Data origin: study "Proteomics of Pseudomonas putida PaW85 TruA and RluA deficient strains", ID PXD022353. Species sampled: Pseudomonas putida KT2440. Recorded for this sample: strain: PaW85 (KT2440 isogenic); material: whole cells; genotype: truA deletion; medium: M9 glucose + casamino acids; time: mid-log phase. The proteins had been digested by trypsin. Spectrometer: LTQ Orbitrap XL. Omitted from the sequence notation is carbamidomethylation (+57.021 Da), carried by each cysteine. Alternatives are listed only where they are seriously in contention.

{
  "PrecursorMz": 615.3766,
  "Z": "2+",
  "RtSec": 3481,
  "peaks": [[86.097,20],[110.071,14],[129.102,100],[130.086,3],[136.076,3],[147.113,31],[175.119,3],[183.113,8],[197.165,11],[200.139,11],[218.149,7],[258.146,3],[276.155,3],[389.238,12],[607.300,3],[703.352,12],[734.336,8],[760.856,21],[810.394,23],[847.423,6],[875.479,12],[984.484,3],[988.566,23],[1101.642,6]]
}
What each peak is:
mz,ion
147.113,y1 +K
276.155,y2 +E
875.479,y7
988.566,y8 +L
1101.642,y9 +L
129.102,y1-H2O
130.086,y1-NH3
258.146,y2-H2O
86.097,imm. L/I
Proposed sequence: KLLTELQKEK [99%]
Molecular formula: C55H100N14O17; Protein: Tail-specific protease prc (prc, Q88M55)